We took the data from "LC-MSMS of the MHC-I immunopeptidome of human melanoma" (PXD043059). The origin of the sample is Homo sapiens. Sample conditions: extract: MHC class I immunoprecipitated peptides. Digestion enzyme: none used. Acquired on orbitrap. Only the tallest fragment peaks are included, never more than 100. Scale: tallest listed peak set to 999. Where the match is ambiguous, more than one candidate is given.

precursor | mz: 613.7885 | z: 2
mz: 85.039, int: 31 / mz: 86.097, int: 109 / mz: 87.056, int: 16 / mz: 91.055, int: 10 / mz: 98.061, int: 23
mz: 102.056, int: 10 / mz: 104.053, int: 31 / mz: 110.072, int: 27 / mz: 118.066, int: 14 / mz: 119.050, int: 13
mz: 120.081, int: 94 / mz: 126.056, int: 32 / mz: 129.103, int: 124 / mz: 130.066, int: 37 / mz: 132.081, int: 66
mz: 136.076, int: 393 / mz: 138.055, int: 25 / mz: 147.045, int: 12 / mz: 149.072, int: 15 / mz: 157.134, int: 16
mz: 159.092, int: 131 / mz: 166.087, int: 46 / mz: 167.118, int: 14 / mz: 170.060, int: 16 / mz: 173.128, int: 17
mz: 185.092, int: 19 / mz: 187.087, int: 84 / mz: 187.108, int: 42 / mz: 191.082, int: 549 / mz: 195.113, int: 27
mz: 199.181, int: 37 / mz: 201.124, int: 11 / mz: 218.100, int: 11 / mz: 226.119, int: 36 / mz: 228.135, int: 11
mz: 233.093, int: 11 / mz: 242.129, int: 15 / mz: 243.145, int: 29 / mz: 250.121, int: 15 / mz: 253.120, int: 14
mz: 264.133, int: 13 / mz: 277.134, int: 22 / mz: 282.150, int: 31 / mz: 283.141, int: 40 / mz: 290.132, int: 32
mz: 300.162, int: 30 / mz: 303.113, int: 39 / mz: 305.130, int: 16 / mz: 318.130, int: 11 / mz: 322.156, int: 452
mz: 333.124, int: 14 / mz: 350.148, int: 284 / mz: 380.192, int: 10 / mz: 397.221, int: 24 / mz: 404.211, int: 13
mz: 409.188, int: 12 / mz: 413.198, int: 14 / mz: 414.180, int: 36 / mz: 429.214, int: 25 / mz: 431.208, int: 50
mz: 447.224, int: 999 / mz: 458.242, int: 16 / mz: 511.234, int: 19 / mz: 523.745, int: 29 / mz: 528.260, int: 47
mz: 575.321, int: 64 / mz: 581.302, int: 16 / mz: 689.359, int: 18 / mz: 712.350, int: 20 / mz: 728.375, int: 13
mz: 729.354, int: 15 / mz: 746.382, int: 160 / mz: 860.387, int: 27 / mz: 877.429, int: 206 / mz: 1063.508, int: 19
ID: YWMGNKPPSF [0.99]
Calculated mass: 1225.5590 Da; Precursor error: +2.8 ppm; Share of listed intensity explained: 65%; Bonds covered: 8 of 9; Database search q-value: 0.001; Protein match: Protein O-mannosyl-transferase TMTC2 (TMTC2, Q8N394); Location: 244-253; Observed mass: 1225.562 Da
Fragment assignments: 447.224 y(4) | 322.156 a(2) | 136.076 imm Y | 350.148 b(2) | 877.429 y(8) | 746.382 y(7) | 159.092 imm W | 120.081 imm F | 575.321 y(5) | 431.208 int(MGNK) | 166.087 y(1) | 303.113 int(MGN) | 290.132 int(WM-CO) | 104.053 imm M | 523.745 y(9)-NH3²⁺ | 243.145 int(NK) | 195.113 int(PP) | 860.387 b(7)-NH3 | 429.214 y(4)-H2O | 397.221 int(GNKP) | 185.092 int(PS) | 1063.508 y(9) | 689.359 y(6) | 87.056 imm N | 729.354 y(7)-NH3 | 167.118 int(PP-CO) | 253.120 y(2) | 728.375 y(7)-H2O | 318.130 int(WM)